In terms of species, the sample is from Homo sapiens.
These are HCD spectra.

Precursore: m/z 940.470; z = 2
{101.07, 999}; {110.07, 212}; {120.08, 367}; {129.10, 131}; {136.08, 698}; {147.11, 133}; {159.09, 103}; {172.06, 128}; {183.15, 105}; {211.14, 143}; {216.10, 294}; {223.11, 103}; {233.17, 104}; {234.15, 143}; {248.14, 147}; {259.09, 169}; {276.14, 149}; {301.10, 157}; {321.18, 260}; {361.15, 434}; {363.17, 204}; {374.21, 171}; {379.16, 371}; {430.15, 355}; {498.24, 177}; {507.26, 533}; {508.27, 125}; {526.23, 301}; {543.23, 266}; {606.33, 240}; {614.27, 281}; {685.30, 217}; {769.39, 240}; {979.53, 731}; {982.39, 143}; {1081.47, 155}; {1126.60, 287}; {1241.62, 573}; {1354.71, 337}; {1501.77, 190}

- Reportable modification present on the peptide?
  Yes, deamidation on N6.

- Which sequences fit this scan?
  - YSQFIN[+0.9840]FPIYVWSSK, 99%

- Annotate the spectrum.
  101.07 is immonium Q, 979.53 is y(8), 136.08 is immonium Y, 1241.62 is y(10), 507.26 is y(4), 361.15 is b(3)-H2O, 379.16 is b(3), 120.08 is immonium F, 1354.71 is y(11), 526.23 is b(4), 216.10 is int(SQ), 1126.60 is y(9), 321.18 is y(3), 769.39 is y(6), 606.33 is y(5), 363.17 is int(SQF), 1501.77 is y(12), 498.24 is a(4), 374.21 is int(PIY), 276.14 is int(QF), 248.14 is int(QF-CO), 234.15 is y(2), 211.14 is int(PI), 147.11 is y(1), 129.10 is y(1)-H2O, 183.15 is int(PI-CO), 159.09 is immonium W, 223.11 is a(2)